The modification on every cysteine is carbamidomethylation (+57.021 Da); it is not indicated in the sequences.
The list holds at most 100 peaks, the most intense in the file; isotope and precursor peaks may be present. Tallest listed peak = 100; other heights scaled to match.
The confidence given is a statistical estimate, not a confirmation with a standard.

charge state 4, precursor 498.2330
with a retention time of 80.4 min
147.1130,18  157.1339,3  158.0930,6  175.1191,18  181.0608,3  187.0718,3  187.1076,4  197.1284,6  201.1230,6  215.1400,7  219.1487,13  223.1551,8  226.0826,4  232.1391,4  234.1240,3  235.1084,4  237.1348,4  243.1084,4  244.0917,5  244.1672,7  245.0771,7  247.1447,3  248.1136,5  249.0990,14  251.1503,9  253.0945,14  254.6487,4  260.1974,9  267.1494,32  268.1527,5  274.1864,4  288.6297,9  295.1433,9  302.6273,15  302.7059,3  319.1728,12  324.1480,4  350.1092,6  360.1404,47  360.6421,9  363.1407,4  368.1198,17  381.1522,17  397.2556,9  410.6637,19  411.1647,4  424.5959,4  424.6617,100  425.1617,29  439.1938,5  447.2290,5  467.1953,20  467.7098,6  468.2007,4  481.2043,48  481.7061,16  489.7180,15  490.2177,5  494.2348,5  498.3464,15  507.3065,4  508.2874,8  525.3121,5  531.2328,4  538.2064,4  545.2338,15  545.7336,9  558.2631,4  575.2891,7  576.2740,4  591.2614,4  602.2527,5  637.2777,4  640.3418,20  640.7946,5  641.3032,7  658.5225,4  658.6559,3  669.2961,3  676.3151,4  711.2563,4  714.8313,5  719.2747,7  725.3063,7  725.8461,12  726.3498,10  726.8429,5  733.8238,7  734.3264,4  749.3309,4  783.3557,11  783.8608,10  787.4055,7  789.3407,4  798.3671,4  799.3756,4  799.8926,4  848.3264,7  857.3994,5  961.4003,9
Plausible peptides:
* HDDVHDELQNFDQHIK [0.99]
Mods: none
Formula: C85H124N26O30
Monoisotopic mass: 1988.8977 Da
Precursor error: +2.6 ppm
Bond coverage: 13 of 15
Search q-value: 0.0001
Neutral mass: 1988.903 Da
Fragment ions: y1 at 147.1130 | internal-HI-CO at 223.1551 | internal-VH at 237.1348 | internal-QN at 243.1084 | internal-DQ at 244.0917 | internal-DE at 245.0771 | internal-HI at 251.1503 | b2 at 253.0945 | y4-NH3²⁺ at 254.6487 | y2 at 260.1974 | b5²⁺ at 302.6273 | b3-H2O at 350.1092 | b6²⁺ at 360.1404 | b6²⁺ iso1 at 360.6421 | b3 at 368.1198 | internal-DQH at 381.1522 | y3 at 397.2556 | b7²⁺ at 424.6617 | b7²⁺ iso1 at 425.1617 | b8²⁺ at 481.2043 | b8²⁺ iso1 at 481.7061 | internal-DQHI at 494.2348 | y4-H2O at 507.3065 | y4-NH3 at 508.2874 | y4 at 525.3121 | b9²⁺ at 545.2338 | b9²⁺ iso1 at 545.7336 | b10²⁺ at 602.2527 | y5 at 640.3418 | b6 at 719.2747 | y6 at 787.4055 | b8 at 961.4003

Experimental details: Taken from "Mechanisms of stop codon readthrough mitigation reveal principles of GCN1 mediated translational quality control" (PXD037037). Species in the dataset: Caenorhabditis elegans and Homo sapiens. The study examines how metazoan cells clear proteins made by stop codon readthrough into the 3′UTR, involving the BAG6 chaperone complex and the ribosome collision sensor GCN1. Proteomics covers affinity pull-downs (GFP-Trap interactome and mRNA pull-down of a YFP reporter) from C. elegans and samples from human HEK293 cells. Protease: trypsin. For these measurements the instrument was Q Exactive HF and fragmentation was done by HCD.